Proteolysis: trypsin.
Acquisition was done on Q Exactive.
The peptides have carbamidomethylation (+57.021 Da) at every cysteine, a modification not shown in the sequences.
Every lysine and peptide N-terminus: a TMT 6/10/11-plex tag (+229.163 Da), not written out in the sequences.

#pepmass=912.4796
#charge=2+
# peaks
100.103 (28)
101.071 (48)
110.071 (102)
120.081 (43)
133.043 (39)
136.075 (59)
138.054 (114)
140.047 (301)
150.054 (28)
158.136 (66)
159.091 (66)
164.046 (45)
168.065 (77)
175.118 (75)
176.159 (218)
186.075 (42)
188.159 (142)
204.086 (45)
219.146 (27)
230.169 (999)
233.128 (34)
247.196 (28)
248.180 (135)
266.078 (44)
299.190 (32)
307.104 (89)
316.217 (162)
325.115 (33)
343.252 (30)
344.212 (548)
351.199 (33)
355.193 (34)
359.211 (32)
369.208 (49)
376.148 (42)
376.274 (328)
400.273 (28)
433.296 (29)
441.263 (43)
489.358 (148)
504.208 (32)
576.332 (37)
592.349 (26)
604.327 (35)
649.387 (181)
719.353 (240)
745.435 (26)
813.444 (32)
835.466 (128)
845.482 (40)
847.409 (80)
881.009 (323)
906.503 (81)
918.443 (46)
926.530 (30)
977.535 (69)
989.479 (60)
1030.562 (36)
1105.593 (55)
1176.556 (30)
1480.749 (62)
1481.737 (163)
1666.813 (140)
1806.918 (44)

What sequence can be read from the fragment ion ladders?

Precursor neutral mass is 1822.945 Da (m/z 912.4796, charge state 2+).

From a start of water plus a proton (19.018), the y ions read from the C-terminal end:
y1 376.274: +357.256 = K(+229.16)
y2 489.358: +113.084 = L/I
y3 649.387: +160.029 = C(+57.02)
y4 835.466: +186.079 = W
y5 906.503: +71.037 = A
y6 977.535: +71.032 = A
y7 1105.593: +128.058 = Q
y ion 1480.749: +375.156 = an unread stretch
Step from the last y ion to MH+: 343.20 = N with the terminal +229.16

b series, N-terminal end first, starting from the mass of a proton (1.007):
b1 344.212: +343.205 = N with the terminal +229.16
b2 441.263: +97.051 = P
b3 604.327: +163.064 = Y
b4 719.353: +115.026 = D
b5 847.409: +128.056 = Q
b6 918.443: +71.034 = A
b7 989.479: +71.036 = A

NPYDQAAWCLK is the matched peptide, and its calculated mass is 1822.944 Da. The masses do not tell L from I, so that choice is not read from the ladders.

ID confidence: firm, 99%
Identified fragments: 230.17 -> intact tag; 344.21 -> b1; 376.27 -> y1; 719.35 -> b4; 649.39 -> y3; 316.22 -> a1; 489.36 -> y2; 835.47 -> y4; 906.50 -> y5; 847.41 -> b5; 977.54 -> y6; 159.09 -> imm. W; 1480.75 -> y10; 989.48 -> b7; 136.08 -> imm. Y; 1105.59 -> y7; 101.07 -> imm. Q; 918.44 -> b6; 441.26 -> b2; 376.15 -> internal PYD; 133.04 -> imm. C(cam); 576.33 -> a3; 604.33 -> b3; 504.21 -> internal PYDQ